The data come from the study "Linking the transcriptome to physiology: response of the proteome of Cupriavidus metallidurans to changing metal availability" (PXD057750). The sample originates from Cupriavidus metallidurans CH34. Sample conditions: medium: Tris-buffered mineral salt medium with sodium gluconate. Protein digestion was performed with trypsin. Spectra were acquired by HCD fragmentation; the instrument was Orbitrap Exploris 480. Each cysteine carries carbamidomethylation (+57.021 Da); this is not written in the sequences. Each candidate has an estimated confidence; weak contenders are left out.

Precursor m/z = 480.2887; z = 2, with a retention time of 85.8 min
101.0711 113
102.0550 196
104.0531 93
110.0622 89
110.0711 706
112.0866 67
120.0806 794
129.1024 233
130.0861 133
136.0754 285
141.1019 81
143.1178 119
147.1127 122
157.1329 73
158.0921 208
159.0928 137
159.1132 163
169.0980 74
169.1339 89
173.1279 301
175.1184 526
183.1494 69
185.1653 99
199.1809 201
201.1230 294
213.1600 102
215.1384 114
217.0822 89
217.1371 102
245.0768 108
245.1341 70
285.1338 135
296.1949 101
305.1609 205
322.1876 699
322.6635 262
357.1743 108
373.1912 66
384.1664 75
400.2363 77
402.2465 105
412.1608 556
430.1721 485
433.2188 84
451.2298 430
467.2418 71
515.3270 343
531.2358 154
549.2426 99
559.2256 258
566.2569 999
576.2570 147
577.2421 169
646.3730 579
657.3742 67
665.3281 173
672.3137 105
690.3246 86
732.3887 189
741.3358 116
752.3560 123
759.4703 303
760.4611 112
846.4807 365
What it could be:
1. LSIMLQVR (99%)
Modified residues: none | Precursor mass error: -0.5 ppm | Explained intensity: 23% | Cleavages seen: 6 of 7 | Protein: Ribosomal RNA small subunit methyltransferase A (rsmA, Q1LRA1) | Location: 157-164 | Observed mass: 958.563 Da | Order not shown by the fragments: Q6-V7
Interpreted peaks:
imm(Q): 101.0711
imm(M): 104.0531
imm(R-NH3): 112.0866
y1-NH3: 158.0921
a2: 173.1279
y1: 175.1184
b2: 201.1230
b3-H2O: 296.1949
int(MLQ): 373.1912
y3: 402.2465
y4: 515.3270
y5: 646.3730
y7: 846.4807
Looks chimeric with: EYHFISVDEFR/3 at m/z 481.23, with y2 322.1876, b3 430.1721, y3 451.2298, y4 566.2569, b4 577.2421, y5 665.3281, b5 690.3246, y6 752.3560